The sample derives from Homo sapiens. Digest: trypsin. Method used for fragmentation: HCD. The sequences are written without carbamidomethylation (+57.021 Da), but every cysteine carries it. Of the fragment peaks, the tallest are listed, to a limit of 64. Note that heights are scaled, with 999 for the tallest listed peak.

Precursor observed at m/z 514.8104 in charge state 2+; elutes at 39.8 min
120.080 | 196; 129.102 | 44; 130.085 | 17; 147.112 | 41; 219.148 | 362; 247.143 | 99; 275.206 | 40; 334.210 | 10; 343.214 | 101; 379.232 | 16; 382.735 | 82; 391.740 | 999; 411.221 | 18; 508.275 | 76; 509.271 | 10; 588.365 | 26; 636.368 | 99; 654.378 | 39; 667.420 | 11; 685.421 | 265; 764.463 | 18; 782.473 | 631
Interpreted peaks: 147.112 y1, 275.206 y2, 588.365 y5, 685.421 y6, 343.214 y6++, 782.473 y7, 391.740 y7++, 247.143 b2, 129.102 y1-H2O, 130.085 y1-NH3, 334.210 y6-H2O++, 764.463 y7-H2O, 382.735 y7-H2O++, 219.148 a2, 379.232 int(PPAL), 411.221 int(PALE), 508.275 int(PPALE), 636.368 int(PPALEK), 120.080 immonium F
Possible peptides: {"FVPPALEKK": "very strong"}
Modifications: none | Calculated monoisotopic mass: 1027.6066 Da | Backbone bonds with an ion: 5 of 8 | Protein's organism: Homo sapiens | Neutral mass: 1027.606 Da